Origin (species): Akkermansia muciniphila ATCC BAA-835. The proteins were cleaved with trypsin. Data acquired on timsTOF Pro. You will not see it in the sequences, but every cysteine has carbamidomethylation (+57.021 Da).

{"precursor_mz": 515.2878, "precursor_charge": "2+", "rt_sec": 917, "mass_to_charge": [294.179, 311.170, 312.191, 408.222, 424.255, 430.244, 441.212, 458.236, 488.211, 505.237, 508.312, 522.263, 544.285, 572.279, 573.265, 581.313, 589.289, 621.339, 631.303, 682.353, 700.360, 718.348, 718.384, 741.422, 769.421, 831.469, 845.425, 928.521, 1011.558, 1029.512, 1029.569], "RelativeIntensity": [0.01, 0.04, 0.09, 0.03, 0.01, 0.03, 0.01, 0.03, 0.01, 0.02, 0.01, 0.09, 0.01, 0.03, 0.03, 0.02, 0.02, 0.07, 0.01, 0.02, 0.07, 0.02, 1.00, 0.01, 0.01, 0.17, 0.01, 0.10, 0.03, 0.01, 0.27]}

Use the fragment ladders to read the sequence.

The precursor at m/z 515.2878, charge 2+, has a neutral mass of 1028.561 Da.

The y series goes from the C-terminus, and its starting value is water plus a proton (19.018):
y? 408.222: +389.204 = a stretch of undetermined residues
y? 522.263: +114.041 = N
y? 621.339: +99.076 = V
y? 718.384: +97.045 = P
y? 831.469: +113.085 = L/I
y? 928.521: +97.052 = P
Step from the last y ion to MH+: 101.05 = T

b-ion ladder, read starting at the N-terminus, from a single proton (1.007):
b? 312.191: +311.184 = a stretch of undetermined residues
b? 508.312: +196.121 = a gap that fits P + V (order open)
b? 769.421: +261.109 = a gap that fits F + N (order open)
Remainder from the last b ion to MH+ minus water: 242.14 = a gap that fits E + L/I, or K + N (order open)

Joining the ladders at b 769.421 and y 408.222: 147.07 = F

Result: TPLPVNF{242.14}, incomplete where a mass is shown. I and L are not distinguished.

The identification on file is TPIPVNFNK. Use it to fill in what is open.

- NK: calculated 242.138, observed 242.14
Its calculated mass is 1028.565 Da, and the precursor gives 1028.561.

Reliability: 99%
Assignments: 408.222: y3, 522.263: y4, 621.339: y5, 311.170: y5 2+, 718.384: y6, 831.469: y7, 928.521: y8, 312.191: b3, 508.312: b5, 769.421: b7, 505.237: y4-NH3, 294.179: b3-H2O, 741.422: a7, 1029.569: parent, 424.255: internal IPVN, 458.236: internal PVNF, 572.279: internal PVNFN